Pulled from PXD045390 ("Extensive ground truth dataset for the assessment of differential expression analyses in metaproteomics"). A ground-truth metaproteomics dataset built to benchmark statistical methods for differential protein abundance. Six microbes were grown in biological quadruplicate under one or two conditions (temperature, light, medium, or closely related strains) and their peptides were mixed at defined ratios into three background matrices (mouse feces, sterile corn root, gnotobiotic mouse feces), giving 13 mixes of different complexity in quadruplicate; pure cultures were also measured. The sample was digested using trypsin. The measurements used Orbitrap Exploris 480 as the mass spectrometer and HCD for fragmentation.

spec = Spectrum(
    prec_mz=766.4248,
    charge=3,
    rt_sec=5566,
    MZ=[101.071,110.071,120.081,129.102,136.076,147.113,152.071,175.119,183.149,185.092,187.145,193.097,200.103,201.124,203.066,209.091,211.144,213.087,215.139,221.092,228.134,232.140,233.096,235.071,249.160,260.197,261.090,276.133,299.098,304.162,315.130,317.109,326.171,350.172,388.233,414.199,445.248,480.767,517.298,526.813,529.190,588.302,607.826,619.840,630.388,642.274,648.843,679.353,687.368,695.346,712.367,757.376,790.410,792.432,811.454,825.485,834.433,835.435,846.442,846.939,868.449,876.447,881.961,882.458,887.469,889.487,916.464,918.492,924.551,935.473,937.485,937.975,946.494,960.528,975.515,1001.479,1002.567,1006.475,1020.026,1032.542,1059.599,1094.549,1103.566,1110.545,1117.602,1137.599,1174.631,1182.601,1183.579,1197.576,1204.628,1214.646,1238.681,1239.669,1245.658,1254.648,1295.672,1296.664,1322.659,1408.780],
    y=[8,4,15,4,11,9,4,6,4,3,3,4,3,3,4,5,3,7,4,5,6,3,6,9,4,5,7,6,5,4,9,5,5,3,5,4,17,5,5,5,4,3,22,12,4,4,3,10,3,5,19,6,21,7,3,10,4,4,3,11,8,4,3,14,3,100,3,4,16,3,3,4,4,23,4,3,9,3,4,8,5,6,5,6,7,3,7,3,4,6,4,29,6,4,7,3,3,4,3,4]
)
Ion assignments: [(889.487, "y8"), (960.528, "y9"), (445.248, "y8(2+)"), (924.551, "b8"), (619.840, "b11(2+)"), (136.076, "Y immonium"), (679.353, "y6"), (825.485, "b7"), (315.130, "internal QAD"), (101.071, "Q immonium"), (1174.631, "y11"), (1245.658, "y12"), (792.432, "y7"), (228.134, "b2"), (175.119, "y1"), (1238.681, "b11"), (1059.599, "y10"), (480.767, "y9(2+)"), (388.233, "y4"), (526.813, "b9(2+)"), (1408.780, "b13"), (414.199, "internal VQAD"), (975.515, "b18-NH3(2+)"), (687.368, "y13(2+)"), (232.140, "y2")]
Interpretation: LNQKVELVQADVAPLYQGVGR 0.99
Precursor mass error: -0.6 ppm
Explained intensity: 40%
Bond coverage: 13 of 20
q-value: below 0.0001
Precursor neutral mass: 2296.253 Da
Residues the ladder does not order: L1-N2, Q3-L7, Y16-Q17, G18-V19